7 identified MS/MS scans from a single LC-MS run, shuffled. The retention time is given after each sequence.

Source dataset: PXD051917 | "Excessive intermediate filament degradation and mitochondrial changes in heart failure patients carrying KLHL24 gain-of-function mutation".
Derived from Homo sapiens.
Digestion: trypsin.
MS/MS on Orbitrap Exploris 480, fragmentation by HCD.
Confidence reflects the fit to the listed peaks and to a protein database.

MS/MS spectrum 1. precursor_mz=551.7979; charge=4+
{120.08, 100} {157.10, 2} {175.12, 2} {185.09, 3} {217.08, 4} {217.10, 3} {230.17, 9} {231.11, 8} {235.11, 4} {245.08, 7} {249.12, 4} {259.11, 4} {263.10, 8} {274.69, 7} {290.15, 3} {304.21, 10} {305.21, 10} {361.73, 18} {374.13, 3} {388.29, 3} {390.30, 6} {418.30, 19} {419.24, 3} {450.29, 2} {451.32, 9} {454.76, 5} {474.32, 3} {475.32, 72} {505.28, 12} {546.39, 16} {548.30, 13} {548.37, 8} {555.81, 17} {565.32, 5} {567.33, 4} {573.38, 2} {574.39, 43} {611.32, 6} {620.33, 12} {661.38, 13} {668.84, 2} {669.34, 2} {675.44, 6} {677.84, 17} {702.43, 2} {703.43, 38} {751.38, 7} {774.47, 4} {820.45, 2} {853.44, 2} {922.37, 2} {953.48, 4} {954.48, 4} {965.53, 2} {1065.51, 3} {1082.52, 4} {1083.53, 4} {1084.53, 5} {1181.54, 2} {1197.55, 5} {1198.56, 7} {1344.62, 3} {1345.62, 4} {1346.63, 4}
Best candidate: (+304.21)-LGVEFDETTADDRK(+304.21) [very high, 99%]
Fragment annotation: 120.08 -> immonium F | 475.32 -> b2 | 574.39 -> b3 | 703.43 -> b4 | 418.30 -> b1 | 361.73 -> y3++ | 555.81 -> y7++ | 677.84 -> y9++ | 546.39 -> a3 | 505.28 -> y6++ | 620.33 -> y8++ | 305.21 -> cleaved tag | 304.21 -> y2++ | 451.32 -> y1 | 263.10 -> internal FD | 245.08 -> internal DE | 751.38 -> y10++ | 390.30 -> a1 | 675.44 -> a4 | 611.32 -> y8-H2O++ | 454.76 -> y5++ | 235.11 -> internal FD-CO | 217.08 -> internal DE-CO | 419.24 -> y4++ | 669.34 -> y9-H2O++ isotope | 965.53 -> b6 | 668.84 -> y9-H2O++ | 157.10 -> internal GV | 820.45 -> y4-NH3
RT: 87.9 min

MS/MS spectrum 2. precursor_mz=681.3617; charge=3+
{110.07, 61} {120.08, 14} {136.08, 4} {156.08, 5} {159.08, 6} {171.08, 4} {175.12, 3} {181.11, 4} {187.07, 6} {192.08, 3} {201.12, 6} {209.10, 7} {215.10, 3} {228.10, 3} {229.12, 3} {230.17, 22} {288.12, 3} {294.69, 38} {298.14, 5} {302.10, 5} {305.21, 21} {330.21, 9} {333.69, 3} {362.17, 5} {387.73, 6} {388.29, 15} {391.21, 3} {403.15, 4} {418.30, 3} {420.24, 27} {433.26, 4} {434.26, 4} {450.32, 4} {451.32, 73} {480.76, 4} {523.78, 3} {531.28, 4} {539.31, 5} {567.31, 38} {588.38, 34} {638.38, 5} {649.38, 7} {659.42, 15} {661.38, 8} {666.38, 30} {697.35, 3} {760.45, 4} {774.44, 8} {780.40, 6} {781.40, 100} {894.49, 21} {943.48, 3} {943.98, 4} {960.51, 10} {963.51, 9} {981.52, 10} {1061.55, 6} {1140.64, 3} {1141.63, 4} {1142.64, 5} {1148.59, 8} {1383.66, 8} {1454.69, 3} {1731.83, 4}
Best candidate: (+304.21)-DFVDLSTGEDAHK(+304.21) [very high, 99%]
Fragment annotation: 781.40 -> b4 | 451.32 -> y1 | 110.07 -> immonium H | 294.69 -> y2++ | 567.31 -> b2 | 588.38 -> y2 | 666.38 -> b3 | 420.24 -> b1 | 305.21 -> cleaved tag | 894.49 -> b5 | 659.42 -> y3 | 120.08 -> immonium F | 960.51 -> y6 | 981.52 -> b6 | 963.51 -> b6-H2O | 330.21 -> y3++ | 774.44 -> y4 | 1383.66 -> b10 | 1148.59 -> y8 | 209.10 -> internal AH | 201.12 -> internal LS | 1061.55 -> y7 | 387.73 -> y4++ | 159.08 -> internal TG | 187.07 -> internal GE | 362.17 -> internal FVD | 539.31 -> a2 | 302.10 -> internal GED | 638.38 -> a3 | 181.11 -> internal AH-CO | 480.76 -> y6++ | 531.28 -> y7++ | 403.15 -> internal TGED | 215.10 -> internal VD | 288.12 -> internal TGE | 1454.69 -> b11 | 229.12 -> internal DL | 943.48 -> y6-NH3
RT: 87.0 min

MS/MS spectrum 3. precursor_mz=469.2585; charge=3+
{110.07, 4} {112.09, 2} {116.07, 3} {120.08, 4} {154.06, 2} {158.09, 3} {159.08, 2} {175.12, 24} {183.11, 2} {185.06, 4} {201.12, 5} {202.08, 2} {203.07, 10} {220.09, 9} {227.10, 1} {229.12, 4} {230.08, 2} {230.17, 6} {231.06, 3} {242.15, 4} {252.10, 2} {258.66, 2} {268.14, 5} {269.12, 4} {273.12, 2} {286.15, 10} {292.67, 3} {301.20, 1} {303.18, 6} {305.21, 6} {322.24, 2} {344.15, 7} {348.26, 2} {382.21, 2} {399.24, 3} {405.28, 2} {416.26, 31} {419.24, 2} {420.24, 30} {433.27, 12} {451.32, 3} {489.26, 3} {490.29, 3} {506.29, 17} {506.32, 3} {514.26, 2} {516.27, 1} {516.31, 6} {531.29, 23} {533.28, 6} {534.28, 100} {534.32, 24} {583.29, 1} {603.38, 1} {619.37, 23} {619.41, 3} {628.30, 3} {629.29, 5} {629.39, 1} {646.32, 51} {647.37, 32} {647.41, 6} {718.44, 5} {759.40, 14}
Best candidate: (+304.21)-DNLLDDLQR [very high, 99%]
Fragment annotation: 534.28 -> b2 | 646.32 -> y5 | 647.37 -> b3 | 416.26 -> y3 | 420.24 -> b1 | 175.12 -> y1 | 531.29 -> y4 | 619.37 -> a3 | 506.29 -> a2 | 759.40 -> y6 | 286.15 -> y2-NH3 | 203.07 -> internal DD-CO | 344.15 -> internal LDD | 305.21 -> cleaved tag | 303.18 -> y2 | 629.29 -> y5-NH3 | 201.12 -> internal LD-CO | 229.12 -> internal LD | 242.15 -> internal LQ | 231.06 -> internal DD | 158.09 -> y1-NH3 | 399.24 -> y3-NH3 | 628.30 -> y5-H2O | 112.09 -> immonium R-NH3 | 514.26 -> y4-NH3 | 516.27 -> b2-H2O
RT: 93.5 min

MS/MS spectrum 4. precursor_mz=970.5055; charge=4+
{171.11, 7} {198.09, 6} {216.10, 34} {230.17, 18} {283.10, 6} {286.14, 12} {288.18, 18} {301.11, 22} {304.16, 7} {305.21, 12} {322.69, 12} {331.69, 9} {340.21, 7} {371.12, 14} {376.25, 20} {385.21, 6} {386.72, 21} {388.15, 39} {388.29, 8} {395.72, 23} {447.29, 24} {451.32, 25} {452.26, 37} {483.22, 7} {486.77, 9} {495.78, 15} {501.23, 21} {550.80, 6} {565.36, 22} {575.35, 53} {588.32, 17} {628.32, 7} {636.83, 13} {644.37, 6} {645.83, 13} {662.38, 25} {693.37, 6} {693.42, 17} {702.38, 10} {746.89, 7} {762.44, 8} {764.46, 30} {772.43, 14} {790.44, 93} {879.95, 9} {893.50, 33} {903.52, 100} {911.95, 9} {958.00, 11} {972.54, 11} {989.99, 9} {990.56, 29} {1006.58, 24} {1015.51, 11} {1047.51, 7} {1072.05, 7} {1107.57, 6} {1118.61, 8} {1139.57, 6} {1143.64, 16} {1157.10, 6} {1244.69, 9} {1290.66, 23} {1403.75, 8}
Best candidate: (+304.21)-AAQSQLSQGDLVVAIDGVNTDTM(+15.99)THLEAQNK(+304.21) [very high, 99%]
Fragment annotation: 903.52 -> b6 | 790.44 -> b5 | 575.35 -> b3 | 388.15 -> internal SQGD | 216.10 -> internal QS | 893.50 -> y5 | 764.46 -> y4 | 990.56 -> b7 | 451.32 -> y1 | 662.38 -> b4 | 447.29 -> b2 | 1006.58 -> y6 | 1290.66 -> b10 | 301.11 -> internal QGD | 565.36 -> y2 | 376.25 -> b1 | 693.42 -> y3 | 1143.64 -> y7 | 772.43 -> b5-H2O | 305.21 -> cleaved tag | 286.14 -> internal GDL | 958.00 -> y15-CH4SO++ | 972.54 -> b7-H2O | 1015.51 -> y16-CH4SO++ | 989.99 -> y15++ | 1244.69 -> y8 | 911.95 -> y13++ | 879.95 -> y13-CH4SO++ | 1403.75 -> b11 | 762.44 -> a5 | 1118.61 -> b8 | 746.89 -> y10++ | 1047.51 -> y16++ | 171.11 -> internal VA | 644.37 -> b4-H2O | 1107.57 -> y18-CH4SO++ | 1139.57 -> y18++ | 198.09 -> internal QS-H2O | 385.21 -> internal GDLV
RT: 104.2 min

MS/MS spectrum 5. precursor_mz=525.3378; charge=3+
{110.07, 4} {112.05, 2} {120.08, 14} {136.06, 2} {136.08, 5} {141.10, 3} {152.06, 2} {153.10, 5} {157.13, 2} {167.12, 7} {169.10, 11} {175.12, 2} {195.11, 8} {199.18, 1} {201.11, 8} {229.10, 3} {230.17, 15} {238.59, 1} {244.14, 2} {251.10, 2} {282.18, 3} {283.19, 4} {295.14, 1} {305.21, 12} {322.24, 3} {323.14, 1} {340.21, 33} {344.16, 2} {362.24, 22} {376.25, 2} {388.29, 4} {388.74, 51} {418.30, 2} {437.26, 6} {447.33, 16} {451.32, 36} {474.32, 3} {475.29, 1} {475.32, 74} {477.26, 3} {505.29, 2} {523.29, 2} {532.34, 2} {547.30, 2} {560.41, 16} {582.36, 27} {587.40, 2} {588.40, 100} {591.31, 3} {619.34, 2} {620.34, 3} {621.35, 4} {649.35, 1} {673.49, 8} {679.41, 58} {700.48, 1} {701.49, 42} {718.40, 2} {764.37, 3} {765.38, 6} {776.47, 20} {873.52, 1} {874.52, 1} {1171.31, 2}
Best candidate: (+304.21)-GLLLPPPMK(+304.21) [very high, 99%]
Fragment annotation: 588.40 -> b3 | 475.32 -> b2 | 679.41 -> y3 | 388.74 -> y4++ | 701.49 -> b4 | 451.32 -> y1 | 340.21 -> y3++ | 582.36 -> y2 | 362.24 -> b1 | 776.47 -> y4 | 447.33 -> a2 | 560.41 -> a3 | 305.21 -> cleaved tag | 673.49 -> a4 | 201.11 -> internal PM-CO | 195.11 -> internal PP | 167.12 -> internal PP-CO | 437.26 -> y5++ | 229.10 -> internal PM | 874.52 -> y5 isotope | 873.52 -> y5
RT: 112.2 min

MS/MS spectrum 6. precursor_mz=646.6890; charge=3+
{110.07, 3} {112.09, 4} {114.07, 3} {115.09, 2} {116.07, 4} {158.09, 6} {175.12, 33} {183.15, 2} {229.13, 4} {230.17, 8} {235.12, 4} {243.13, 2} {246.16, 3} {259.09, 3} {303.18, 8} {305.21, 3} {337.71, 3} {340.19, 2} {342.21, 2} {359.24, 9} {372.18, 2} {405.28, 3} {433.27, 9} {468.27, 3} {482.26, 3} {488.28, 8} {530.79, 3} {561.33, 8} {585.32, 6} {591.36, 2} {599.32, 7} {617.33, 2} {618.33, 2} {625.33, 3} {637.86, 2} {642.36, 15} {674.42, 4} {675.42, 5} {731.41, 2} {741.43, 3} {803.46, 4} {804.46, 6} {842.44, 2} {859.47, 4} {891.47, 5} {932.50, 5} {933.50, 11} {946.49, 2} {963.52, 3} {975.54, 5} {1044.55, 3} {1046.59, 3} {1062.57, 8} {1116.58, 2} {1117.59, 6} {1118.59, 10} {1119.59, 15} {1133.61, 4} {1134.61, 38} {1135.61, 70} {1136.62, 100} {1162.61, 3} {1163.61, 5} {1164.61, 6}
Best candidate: (+304.21)-RFPEEPHVPLEQR [very high, 99%]
Fragment annotation: 175.12 -> y1 | 642.36 -> y5 | 303.18 -> y2 | 599.32 -> b7++ | 158.09 -> y1-NH3 | 975.54 -> y8 | 112.09 -> immonium R-NH3 | 110.07 -> immonium H | 530.79 -> b6++ | 305.21 -> cleaved tag | 741.43 -> y6 | 482.26 -> b5++ | 625.33 -> y5-NH3 | 963.52 -> b5 | 591.36 -> b2-NH3 | 946.49 -> b5-NH3
RT: 76.1 min

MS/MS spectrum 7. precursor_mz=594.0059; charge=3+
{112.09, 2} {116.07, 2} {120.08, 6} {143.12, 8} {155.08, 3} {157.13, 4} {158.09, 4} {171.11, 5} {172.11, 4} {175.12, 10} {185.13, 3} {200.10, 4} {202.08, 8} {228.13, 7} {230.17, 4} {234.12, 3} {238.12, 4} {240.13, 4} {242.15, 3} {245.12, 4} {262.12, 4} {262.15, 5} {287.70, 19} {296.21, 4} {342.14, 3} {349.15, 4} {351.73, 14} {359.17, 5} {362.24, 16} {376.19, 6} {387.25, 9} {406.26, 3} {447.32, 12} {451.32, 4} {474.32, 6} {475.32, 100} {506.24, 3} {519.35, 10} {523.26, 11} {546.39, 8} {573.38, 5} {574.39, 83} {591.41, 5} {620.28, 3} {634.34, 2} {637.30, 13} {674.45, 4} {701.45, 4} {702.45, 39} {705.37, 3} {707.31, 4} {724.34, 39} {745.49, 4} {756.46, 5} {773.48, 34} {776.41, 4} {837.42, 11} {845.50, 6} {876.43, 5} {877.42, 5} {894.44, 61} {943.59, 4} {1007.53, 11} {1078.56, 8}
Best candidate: (+304.21)-GLVQALGLSNFNSR [very high, 99%]
Fragment annotation: 475.32 -> b2 | 574.39 -> b3 | 894.44 -> y8 | 702.45 -> b4 | 724.34 -> y6 | 773.48 -> b5 | 362.24 -> b1 | 637.30 -> y5 | 447.32 -> a2 | 837.42 -> y7 | 1007.53 -> y9 | 523.26 -> y4 | 175.12 -> y1 | 546.39 -> a3 | 143.12 -> internal LG-CO | 202.08 -> internal SN | 1078.56 -> y10 | 228.13 -> internal VQ | 376.19 -> y3 | 120.08 -> immonium F | 756.46 -> b5-NH3 | 171.11 -> internal LG | 359.17 -> y3-NH3 | 877.42 -> y8-NH3 | 876.43 -> y8-H2O | 262.15 -> y2 | 157.13 -> internal AL-CO | 262.12 -> internal NF | 943.59 -> b7 | 745.49 -> a5 | 674.45 -> a4 | 158.09 -> y1-NH3 | 172.11 -> internal QA-CO | 349.15 -> internal SNF | 200.10 -> internal QA | 245.12 -> y2-NH3 | 707.31 -> y6-NH3 | 185.13 -> internal AL | 620.28 -> y5-NH3 | 242.15 -> internal ALG | 506.24 -> y4-NH3 | 234.12 -> internal NF-CO | 112.09 -> immonium R-NH3
RT: 113.4 min